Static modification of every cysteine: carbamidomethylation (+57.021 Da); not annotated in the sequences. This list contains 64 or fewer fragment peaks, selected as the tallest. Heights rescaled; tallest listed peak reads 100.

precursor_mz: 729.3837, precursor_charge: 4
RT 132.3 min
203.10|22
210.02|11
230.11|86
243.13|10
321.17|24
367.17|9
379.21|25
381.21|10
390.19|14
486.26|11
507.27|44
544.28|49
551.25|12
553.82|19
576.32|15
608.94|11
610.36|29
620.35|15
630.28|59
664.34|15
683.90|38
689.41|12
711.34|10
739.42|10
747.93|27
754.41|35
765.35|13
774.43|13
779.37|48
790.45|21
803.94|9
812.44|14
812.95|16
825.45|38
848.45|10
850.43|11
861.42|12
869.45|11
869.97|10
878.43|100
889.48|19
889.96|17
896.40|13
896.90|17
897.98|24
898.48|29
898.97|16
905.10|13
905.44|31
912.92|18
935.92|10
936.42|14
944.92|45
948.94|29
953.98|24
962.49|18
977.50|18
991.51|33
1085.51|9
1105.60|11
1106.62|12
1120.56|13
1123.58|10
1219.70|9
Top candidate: LGEHNIN[Deamidated]VLEGNEQFIDAANIIKHPK (probable)
Chemical formula: C129H204N36O41
Mass error: +2.5 ppm
Matched intensity: 40%
Bond coverage: 11 of 25
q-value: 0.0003
Protein match: trypsin (Try10, Q792Z1)
Protein's organism: Mus musculus
Observed mass: 2913.506 Da
Fragment assignments: 390.19 [b7++]; 551.25 [b5+]; 553.82 [y10++]; 610.36 [y11++]; 664.34 [b6+]; 683.90 [y12++]; 739.42 [y13-NH3++]; 747.93 [y13++]; 779.37 [b7+]; 803.94 [y14-NH3++]; 812.44 [y14++]; 812.95 [y14++ isotope]; 850.43 [a8+]; 861.42 [b8-NH3+]; 878.43 [b8+]; 889.48 [y16-NH3++]; 897.98 [y16++]; 898.48 [y16++ isotope]; 953.98 [y17-NH3++]; 962.49 [y17++]; 991.51 [b9+]; 1106.62 [y10+]; 1120.56 [b10+]; 1219.70 [y11+]

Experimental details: Species in the dataset: Homo sapiens and Mus musculus. The protease here was trypsin. The spectra were recorded on Q Exactive.